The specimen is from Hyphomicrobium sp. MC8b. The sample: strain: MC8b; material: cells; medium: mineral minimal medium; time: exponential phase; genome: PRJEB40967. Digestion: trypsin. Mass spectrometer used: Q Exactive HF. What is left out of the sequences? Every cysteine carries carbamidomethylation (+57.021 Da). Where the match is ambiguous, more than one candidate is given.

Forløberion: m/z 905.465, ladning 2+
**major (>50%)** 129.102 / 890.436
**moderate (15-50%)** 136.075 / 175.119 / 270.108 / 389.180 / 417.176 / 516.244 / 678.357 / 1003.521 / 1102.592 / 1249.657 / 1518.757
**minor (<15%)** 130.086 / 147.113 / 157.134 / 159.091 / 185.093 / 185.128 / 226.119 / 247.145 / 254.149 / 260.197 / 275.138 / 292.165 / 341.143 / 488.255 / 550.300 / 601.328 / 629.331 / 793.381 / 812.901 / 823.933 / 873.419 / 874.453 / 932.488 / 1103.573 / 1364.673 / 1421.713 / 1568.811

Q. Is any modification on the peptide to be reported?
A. No, none.

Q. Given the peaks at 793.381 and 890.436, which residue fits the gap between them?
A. Between the peaks lies a gap of 97.055, matching proline (P), for which the residue mass is 97.053.

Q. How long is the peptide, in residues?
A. Length: 15 residues.

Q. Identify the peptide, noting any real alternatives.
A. YKPGDFVLPDQFIDR
Estimated confidence: 99%

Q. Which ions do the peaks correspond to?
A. 175.119 = y1 | 550.300 = y4 | 678.357 = y5 | 793.381 = y6 | 890.436 = y7 | 1003.521 = y8 | 1102.592 = y9 | 1249.657 = y10 | 1364.673 = y11 | 1421.713 = y12 | 1518.757 = y13 | 823.933 = y14²⁺ | 292.165 = b2 | 873.419 = y7-NH3 | 275.138 = b2-NH3 | 247.145 = internal FV | 270.108 = internal PGD | 341.143 = internal PDQ | 417.176 = internal PGDF | 516.244 = internal PGDFV | 629.331 = internal PGDFVL | 136.075 = Y immonium

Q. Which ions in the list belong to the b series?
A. b2.

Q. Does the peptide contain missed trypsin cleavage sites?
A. No site was missed.

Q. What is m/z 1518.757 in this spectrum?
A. That's y13 at m/z 1518.757, in other words the last 13 residues (PGDFVLPDQFIDR), charge 1+.

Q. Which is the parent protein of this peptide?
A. S-methyl-5'-thioadenosine phosphorylase (mtnP, A0A1I7MYD2, Hyphomicrobium facile), residues 96 to 110; it is shared, with other genes numbering 1.